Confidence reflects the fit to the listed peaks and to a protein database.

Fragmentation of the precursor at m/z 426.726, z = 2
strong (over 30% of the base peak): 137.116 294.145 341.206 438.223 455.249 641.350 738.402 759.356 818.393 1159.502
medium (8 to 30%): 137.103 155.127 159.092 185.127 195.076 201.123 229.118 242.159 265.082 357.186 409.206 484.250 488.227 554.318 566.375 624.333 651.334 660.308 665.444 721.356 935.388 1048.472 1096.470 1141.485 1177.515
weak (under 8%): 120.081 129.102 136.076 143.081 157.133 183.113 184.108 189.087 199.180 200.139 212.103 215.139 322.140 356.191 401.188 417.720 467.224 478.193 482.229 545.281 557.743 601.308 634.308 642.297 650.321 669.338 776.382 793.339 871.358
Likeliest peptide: NPSVNWK(+8)
Confidence in the match: 0.99
Formula: C32[13C]6H57N9[15N]2O11; Monoisotopic mass: 851.4381 Da; Explained intensity: 35%; Protein: Exportin-2 (CSE1L, P55060); Observed mass: 851.437 Da; Order not shown by the fragments: none
Assignments: y1-H2O (137.116), y1 (155.127), immonium W (159.092), a2 (184.108), b2-NH3 (195.076), b2 (212.103), y2 (341.206), prec-H2O(2+) (417.720), y3-NH3 (438.223), y3 (455.249), y4 (554.318), y5 (641.350), y6 (738.402)

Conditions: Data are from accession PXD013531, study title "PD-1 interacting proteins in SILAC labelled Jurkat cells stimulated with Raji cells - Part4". organism=Homo sapiens. Sample conditions: strain: Jurkat T cells with heavy-labelled Raji B cells; material: PD-1-OST affinity-purified complexes from cell lysate; extract: Strep-Tactin affinity purification. The proteins were cleaved with trypsin. Acquisition was done on Orbitrap Fusion Lumos. Processing: isotope clusters collapsed and converted to charge 1; other peaks left as measured.